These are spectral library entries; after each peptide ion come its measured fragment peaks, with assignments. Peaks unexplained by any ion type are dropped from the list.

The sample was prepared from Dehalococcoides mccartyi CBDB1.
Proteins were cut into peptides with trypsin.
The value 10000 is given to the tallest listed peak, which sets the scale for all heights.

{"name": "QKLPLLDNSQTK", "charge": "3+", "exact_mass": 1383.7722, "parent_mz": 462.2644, "m_z": [129.10,130.09,240.13,248.16,281.69,353.22,359.19,370.25,403.21,450.27,467.30,560.26,562.37,563.36,577.30,580.38,674.31,675.29,692.32,788.38,805.41,918.50], "int": [4281,546,657,888,600,1322,530,1201,727,1943,1137,803,1161,4309,3585,2505,903,1809,10000,673,4345,564], "assignment": ["y(1)-H2O","y(1)-NH3","b(2)-NH3","y(2)","b(5)-H2O²⁺","b(3)-NH3","y(3)-NH3","b(3)","y(7)²⁺","b(4)-NH3","b(4)","y(5)-NH3","b(5)-H2O","b(5)-NH3","y(5)","b(5)","y(6)-H2O","y(6)-NH3","y(6)","y(7)-NH3","y(7)","y(8)"]}
Certainty: secure

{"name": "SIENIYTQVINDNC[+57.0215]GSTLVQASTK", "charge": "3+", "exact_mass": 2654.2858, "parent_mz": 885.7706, "m_z": [173.13,201.12,335.19,406.23,444.21,492.25,529.30,534.29,557.29,633.36,703.34,720.36,746.44,847.49,917.96,934.51,949.46,991.54,1048.54,1151.58,1265.63,1380.65,1494.71,1495.70], "int": [2944,1532,4299,3848,3667,1570,1562,5210,5923,7217,1637,2827,2886,4741,1545,3140,2373,10000,3323,1862,2368,2347,2002,2183], "assignment": ["a(2)","b(2)","y(3)","y(4)","b(4)","int(NIYT)","a(5)","y(5)","b(5)","y(6)","b(6)-NH3","b(6)","y(7)","y(8)","y(17)²⁺","y(9)","b(8)","y(10)","b(9)","y(11)","y(12)","y(13)","y(14)","y(14) M+1"]}
Certainty: secure

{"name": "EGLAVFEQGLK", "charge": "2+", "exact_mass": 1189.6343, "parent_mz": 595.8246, "m_z": [147.11,169.06,185.13,187.07,282.14,300.16,317.22,353.18,371.19,445.28,452.25,574.32,721.39,820.46,891.49,1004.58], "int": [293,718,286,1242,1620,1541,514,3086,1013,834,767,1796,10000,5610,5269,475], "assignment": ["y(1)","b(2)-H2O","int(LA)","b(2)","b(3)-H2O","b(3)","y(3)","b(4)-H2O","b(4)","y(4)","b(5)-H2O","y(5)","y(6)","y(7)","y(8)","y(9)"]}
Certainty: secure

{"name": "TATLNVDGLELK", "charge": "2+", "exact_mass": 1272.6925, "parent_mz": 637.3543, "m_z": [129.10,145.10,173.09,187.14,215.14,256.13,260.20,274.14,329.18,369.21,542.30,559.35,628.35,674.37,773.44,887.48,1000.57,1101.62], "int": [781,2384,2306,2700,812,1836,618,2413,562,922,779,1508,1534,4478,2666,10000,2957,4031], "assignment": ["y(1)-H2O","a(2)","b(2)","int(TL-CO)","int(TL)","b(3)-H2O","y(2)","b(3)","int(TLN)","b(4)-H2O","y(10)-H2O²⁺","y(5)","parent-H2O²⁺","y(6)","y(7)","y(8)","y(9)","y(10)"]}
Certainty: secure

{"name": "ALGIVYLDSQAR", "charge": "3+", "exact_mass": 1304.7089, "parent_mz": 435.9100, "m_z": [136.08,143.12,157.13,171.11,175.12,185.13,229.12,235.14,242.15,246.16,263.14,270.18,327.24,355.23,374.22,426.31,433.25,454.30,461.25,558.27,576.27,589.37,617.37,671.35,689.36,834.41,852.42,951.49], "int": [4065,1683,2394,925,1323,623,423,1277,1204,1344,819,1137,854,1471,1085,640,526,1167,5137,1104,10000,536,532,720,3384,708,2405,479], "assignment": ["immonium Y","int(LG-CO)","a(2)","int(LG)","y(1)","b(2)","int(LD)","int(VY-CO)","b(3)","y(2)","int(VY)","int(GIV)","a(4)","b(4)","y(3)","a(5)","int(GIVY)","b(5)","y(4)","y(5)-H2O","y(5)","a(6)","b(6)","y(6)-H2O","y(6)","y(7)-H2O","y(7)","y(8)"]}
Certainty: secure

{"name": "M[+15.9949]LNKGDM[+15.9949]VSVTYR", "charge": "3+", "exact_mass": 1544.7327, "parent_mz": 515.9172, "m_z": [175.12,233.13,261.13,338.16,338.18,411.68,439.23,494.59,504.73,538.30,586.29,611.32,625.33,643.32,675.31,699.85,724.40,758.35,822.35,1043.48], "int": [2048,1679,581,498,580,2285,3740,5287,504,4320,597,627,10000,2174,1150,574,2005,603,2232,566], "assignment": ["y(1)","a(2)","b(2)","b(6)²⁺","y(2)","b(7)²⁺","y(3)","parent-CH4SO³⁺","b(9)²⁺","y(4)","y(10)²⁺","y(11)-CH4SO²⁺","y(5)","y(11)²⁺","b(6)","y(12)²⁺","y(6)","b(7)-CH4SO","b(7)","y(9)"]}
Certainty: secure